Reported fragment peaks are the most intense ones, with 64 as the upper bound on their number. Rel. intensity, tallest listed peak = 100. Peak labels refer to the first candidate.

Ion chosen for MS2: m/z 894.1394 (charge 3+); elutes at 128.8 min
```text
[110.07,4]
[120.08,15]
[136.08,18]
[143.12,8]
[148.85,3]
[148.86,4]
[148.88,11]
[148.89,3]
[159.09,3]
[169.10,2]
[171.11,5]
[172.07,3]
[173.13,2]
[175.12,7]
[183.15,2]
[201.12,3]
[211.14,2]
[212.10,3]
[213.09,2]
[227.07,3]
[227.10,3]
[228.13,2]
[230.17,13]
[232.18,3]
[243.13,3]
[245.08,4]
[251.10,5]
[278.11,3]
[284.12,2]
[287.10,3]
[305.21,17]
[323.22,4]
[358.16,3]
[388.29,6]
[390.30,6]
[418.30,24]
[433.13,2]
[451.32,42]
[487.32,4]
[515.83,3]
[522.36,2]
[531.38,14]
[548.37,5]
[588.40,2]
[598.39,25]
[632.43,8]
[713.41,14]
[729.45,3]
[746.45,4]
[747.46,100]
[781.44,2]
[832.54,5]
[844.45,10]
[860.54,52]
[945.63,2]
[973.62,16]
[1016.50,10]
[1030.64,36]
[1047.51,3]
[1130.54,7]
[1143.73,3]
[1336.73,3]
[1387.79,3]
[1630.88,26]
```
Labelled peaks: b4 = 747.46; b5 = 860.54; y1 = 451.32; b7 = 1030.64; y2 = 598.39; b1 = 418.30; imm(Y) = 136.08; whole tag = 305.21; b6 = 973.62; imm(F) = 120.08; y3 = 713.41; b2 = 531.38; y4 = 844.45; y6 = 1016.50; b3 = 632.43; internal-LG-CO = 143.12; y7 = 1130.54; a1 = 390.30; a5 = 832.54; internal-LG = 171.11; internal-ED = 245.08; b8 = 1143.73; internal-IE = 243.13; internal-NGD = 287.10; b10 = 1387.79; b4-H2O = 729.45; internal-YN = 278.11; internal-ED-H2O = 227.07; internal-IED = 358.16; internal-NG = 172.07; a6 = 945.63
Likeliest peptide: (tmtpro)-LLTDILGIEDYNGDMDFK(tmtpro) - 0.99
Modifications: a TMTpro tag on the N-terminus and a TMTpro tag on K18
Elemental formula: C108[13C]14H192N22[15N]4O38S
Monoisotopic mass: 2679.3963 Da
Error: +0.0 ppm
Bond coverage: 15 of 17
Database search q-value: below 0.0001
Protein: Polyribonucleotide nucleotidyltransferase 1, mitochondrial (Pnpt1, Q8K1R3)
Residues: 529-546
Protein's organism: Mus musculus

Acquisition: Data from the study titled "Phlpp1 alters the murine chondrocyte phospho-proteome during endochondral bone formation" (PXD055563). Material from Mus musculus was analysed. Recorded for this sample: material: chondrocytes; extract: total protein (unenriched); fraction: 09. Proteins were subjected to digestion with trypsin. MS instrument: Orbitrap Fusion Lumos.